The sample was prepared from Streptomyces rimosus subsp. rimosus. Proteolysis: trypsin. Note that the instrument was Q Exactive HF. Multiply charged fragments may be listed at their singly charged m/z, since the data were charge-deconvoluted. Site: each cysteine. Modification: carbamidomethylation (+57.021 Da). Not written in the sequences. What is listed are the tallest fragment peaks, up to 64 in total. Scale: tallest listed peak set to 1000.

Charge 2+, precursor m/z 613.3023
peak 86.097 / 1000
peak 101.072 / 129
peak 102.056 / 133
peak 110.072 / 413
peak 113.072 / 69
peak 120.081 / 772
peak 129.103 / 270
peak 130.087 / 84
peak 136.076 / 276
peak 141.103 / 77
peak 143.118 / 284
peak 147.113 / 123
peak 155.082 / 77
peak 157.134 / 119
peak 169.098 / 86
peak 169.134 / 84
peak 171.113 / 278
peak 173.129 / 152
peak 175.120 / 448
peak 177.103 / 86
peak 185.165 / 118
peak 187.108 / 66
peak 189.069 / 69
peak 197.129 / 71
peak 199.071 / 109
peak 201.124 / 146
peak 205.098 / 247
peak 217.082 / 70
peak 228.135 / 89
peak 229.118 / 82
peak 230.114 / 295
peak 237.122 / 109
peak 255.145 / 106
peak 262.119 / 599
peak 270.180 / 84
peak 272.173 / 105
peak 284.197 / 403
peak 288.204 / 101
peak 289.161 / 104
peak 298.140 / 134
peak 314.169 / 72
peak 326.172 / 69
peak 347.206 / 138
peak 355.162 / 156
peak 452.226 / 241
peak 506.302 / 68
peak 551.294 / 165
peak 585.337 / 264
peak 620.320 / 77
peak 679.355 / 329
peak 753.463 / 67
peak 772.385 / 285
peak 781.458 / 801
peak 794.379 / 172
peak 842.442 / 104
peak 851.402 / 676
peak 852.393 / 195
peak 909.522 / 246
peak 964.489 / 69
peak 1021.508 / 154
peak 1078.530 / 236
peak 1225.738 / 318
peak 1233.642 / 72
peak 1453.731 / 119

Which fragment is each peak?
175.12 → y1 +R
289.16 → y2 +N
452.23 → y3 +Y
551.29 → y4 +V
679.36 → y5 +Q
794.38 → y6 +D
851.40 → y7 +G
964.49 → y8 +L
1021.51 → y9 +G
1078.53 → y10 +G
205.10 → b2 +FG
262.12 → b3 +G
177.10 → a2
143.12 → internal GL-CO
171.11 → internal GL
228.14 → internal QV
86.10 → Imm-L/I
101.07 → Imm-Q
120.08 → Imm-F
136.08 → Imm-Y

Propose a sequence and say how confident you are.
{"FGGLGDQVYNR": "almost certain"}

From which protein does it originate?
ATP-dependent Clp protease proteolytic subunit (clpP1, A0ABY3Z778), residues 14 to 24.

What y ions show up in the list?
y1, y2, y3, y4, y5, y6, y7, y8, y9 and y10.

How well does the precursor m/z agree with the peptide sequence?
From the calculated m/z, 613.3016, an error of +1.1 ppm follows.